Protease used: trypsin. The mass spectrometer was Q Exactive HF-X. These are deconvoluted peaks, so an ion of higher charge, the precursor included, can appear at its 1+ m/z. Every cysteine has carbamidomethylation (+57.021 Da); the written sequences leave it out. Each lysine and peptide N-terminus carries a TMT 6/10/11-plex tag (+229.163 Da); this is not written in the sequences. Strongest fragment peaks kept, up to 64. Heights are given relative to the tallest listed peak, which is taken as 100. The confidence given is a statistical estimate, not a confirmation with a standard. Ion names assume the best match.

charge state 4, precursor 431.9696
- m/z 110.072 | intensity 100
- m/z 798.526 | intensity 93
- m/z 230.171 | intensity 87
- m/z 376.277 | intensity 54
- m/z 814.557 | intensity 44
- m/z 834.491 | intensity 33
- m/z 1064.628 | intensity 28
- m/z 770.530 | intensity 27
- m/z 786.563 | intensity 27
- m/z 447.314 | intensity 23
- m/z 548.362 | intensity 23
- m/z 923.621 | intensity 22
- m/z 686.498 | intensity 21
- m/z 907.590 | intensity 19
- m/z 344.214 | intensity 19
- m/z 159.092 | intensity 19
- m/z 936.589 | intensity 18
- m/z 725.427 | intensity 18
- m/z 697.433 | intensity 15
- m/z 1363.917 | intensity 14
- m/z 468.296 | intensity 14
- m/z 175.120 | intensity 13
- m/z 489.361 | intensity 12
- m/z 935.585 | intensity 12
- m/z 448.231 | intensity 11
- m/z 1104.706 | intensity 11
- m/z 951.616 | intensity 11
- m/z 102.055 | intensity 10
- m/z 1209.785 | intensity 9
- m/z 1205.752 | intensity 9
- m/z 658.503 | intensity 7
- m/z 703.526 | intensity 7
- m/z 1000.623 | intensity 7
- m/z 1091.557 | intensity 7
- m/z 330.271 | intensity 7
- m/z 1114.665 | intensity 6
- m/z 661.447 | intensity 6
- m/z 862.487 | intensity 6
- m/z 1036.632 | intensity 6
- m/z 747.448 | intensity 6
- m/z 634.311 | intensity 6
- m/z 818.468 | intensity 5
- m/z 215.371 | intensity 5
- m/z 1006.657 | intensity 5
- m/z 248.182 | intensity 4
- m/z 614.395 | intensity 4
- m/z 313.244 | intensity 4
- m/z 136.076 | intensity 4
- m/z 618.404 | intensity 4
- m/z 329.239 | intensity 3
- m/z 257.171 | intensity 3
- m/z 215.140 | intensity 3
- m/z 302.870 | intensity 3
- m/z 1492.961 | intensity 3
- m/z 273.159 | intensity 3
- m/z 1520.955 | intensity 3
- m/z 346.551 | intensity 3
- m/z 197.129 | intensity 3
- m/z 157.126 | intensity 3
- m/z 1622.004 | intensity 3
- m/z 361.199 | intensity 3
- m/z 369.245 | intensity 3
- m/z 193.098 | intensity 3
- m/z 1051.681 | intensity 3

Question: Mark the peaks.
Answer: 110.072 [imm H] | 159.092 [imm W] | 175.120 [y1] | 230.171 [cleaved tag] | 361.199 [y2] | 448.231 [y3] | 634.311 [y4] | 697.433 [a5] | 725.427 [b5] | 834.491 [a6] | 862.487 [b6] | 1091.557 [b9]

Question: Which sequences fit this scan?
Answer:
- RPGGQHGGDWSWR [0.99]

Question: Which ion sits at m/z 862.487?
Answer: m/z 862.487 = b6; the first 6 residues (RPGGQH), charge 1+.

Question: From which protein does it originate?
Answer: Mannosyl-oligosaccharide glucosidase (MOGS, Q13724), residues 175 to 187.

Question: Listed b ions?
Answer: b5, b6 and b9.

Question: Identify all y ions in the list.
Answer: y1, y2, y3 and y4.